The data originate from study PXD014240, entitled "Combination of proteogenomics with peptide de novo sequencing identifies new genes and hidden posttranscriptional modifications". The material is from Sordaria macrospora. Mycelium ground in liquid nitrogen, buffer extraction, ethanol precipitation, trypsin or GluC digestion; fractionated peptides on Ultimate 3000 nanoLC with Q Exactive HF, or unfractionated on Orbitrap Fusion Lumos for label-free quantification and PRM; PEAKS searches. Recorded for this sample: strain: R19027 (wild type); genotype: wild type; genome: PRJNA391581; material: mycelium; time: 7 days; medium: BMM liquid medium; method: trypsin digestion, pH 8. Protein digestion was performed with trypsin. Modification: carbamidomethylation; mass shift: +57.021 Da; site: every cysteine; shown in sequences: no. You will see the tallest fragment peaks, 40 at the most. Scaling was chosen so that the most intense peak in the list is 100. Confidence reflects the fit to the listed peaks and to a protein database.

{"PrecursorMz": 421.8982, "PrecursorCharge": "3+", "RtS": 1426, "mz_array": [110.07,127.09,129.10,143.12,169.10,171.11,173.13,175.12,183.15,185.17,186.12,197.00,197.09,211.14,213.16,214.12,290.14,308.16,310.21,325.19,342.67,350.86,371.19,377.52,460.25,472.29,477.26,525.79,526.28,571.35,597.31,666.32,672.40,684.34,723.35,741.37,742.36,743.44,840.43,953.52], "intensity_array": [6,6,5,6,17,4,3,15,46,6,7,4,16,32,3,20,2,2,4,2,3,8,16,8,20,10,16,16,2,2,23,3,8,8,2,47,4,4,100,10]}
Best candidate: VNPLVGSHGIDR
Chance of being right: 0.99
Modifications: none
Molecular formula: C54H90N18O17
Error: -0.3 ppm
Explained intensity: 85%
Bond coverage: 9 of 11
From protein: Peroxisomal ATPase PEX1 (SMACR_08047, A0A8S8ZSN9)
Location: 84-95
Measured neutral mass: 1262.673 Da
Order not shown by the fragments: V1-N2, G9-I10
Labelled peaks:
175.12 → y1
290.14 → y2
460.25 → y4
597.31 → y5
684.34 → y6
342.67 → y6^2+
741.37 → y7
371.19 → y7^2+
840.43 → y8
953.52 → y9
477.26 → y9^2+
525.79 → y10^2+
350.86 → y10^3+
214.12 → b2
666.32 → y6-H2O
723.35 → y7-H2O
197.09 → b2-NH3
186.12 → a2
143.12 → int(GI-CO)
171.11 → int(GI)
183.15 → int(PL-CO)
185.17 → int(LV-CO)
211.14 → int(PL)
213.16 → int(LV)
310.21 → int(PLV)
325.19 → int(NPL)
110.07 → Imm-H